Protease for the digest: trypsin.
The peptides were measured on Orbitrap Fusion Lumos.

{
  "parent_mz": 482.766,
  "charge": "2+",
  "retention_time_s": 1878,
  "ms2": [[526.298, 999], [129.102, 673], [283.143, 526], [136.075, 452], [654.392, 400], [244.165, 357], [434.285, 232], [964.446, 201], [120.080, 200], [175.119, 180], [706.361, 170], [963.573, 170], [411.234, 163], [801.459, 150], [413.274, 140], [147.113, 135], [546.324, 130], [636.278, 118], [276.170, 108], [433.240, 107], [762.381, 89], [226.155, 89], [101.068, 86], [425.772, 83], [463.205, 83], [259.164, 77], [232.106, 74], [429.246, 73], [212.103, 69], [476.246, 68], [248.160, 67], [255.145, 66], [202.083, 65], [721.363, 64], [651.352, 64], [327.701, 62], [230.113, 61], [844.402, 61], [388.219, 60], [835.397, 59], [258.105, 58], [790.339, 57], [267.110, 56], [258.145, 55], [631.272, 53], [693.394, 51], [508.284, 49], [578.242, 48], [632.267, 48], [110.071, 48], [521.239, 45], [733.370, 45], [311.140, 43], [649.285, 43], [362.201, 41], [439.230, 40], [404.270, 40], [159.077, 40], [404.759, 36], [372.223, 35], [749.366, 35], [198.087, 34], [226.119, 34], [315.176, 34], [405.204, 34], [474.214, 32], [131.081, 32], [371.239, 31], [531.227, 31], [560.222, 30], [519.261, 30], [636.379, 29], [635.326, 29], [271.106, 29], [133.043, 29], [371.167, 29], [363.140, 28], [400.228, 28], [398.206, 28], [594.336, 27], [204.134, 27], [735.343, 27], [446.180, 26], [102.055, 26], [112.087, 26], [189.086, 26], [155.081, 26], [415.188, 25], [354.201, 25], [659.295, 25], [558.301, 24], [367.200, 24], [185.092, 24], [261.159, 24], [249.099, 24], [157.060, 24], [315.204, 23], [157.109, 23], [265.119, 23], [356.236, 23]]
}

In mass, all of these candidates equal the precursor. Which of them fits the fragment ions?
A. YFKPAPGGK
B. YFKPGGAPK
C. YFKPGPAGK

Candidate B: YFKPGGAPK. Tally of matched b and y ions: 10 for A, 12 for B and 10 for C.

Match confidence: secure
Identified fragments:
immonium F: 120.080
y1-H2O: 129.102
immonium Y: 136.075
y1: 147.113
int. PG: 155.081
int. PGG: 212.103
int. GAP: 226.119
y2-H2O: 226.155
y2: 244.165
int. FK: 276.170
a2: 283.143
b2: 311.140
y3: 315.204
y7++: 327.701
y4: 372.223
a3: 411.234
y5: 429.246
b3: 439.230
b4-NH3: 519.261
y6: 526.298
y7: 654.392
b7: 721.363
y8: 801.459